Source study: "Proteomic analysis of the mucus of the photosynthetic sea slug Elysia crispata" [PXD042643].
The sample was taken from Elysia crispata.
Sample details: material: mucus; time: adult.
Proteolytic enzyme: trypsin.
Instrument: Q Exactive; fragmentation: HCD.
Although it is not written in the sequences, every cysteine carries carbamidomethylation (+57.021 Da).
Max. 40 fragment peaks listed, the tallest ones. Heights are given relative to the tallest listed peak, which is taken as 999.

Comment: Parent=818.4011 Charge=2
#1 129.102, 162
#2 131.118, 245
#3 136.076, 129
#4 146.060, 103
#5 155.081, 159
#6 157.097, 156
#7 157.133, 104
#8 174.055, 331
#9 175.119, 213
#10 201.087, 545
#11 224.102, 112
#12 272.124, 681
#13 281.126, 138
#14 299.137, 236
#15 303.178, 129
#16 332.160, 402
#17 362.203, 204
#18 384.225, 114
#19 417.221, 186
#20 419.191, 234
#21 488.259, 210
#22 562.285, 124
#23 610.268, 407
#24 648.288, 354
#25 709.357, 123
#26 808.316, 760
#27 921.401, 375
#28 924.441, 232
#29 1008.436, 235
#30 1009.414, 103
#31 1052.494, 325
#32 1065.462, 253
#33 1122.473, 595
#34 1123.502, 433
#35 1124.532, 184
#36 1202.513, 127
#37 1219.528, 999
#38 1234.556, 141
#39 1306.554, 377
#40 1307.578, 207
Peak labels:
362.203	y4
562.285	y6
709.357	y7
924.441	y9
1052.494	y11
201.087	b2
272.124	b3
129.102	y1-H2O
384.225	int ALQA
Candidate sequences: {"AEALQAGASQFEASAGK": "90%"}
PTMs: none | Chemical formula: C69H110N20O26 | Calculated mass: 1634.7900 Da | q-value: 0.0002 | From protein: V-SNARE coiled-coil homology domain-containing protein (RRG08_034180, A0AAE1ED00) | Protein's organism: Elysia crispata | Order taken from the database: A1-E2, L4-A6, G7-A8, S9-Q10, E12-A13, S14-K17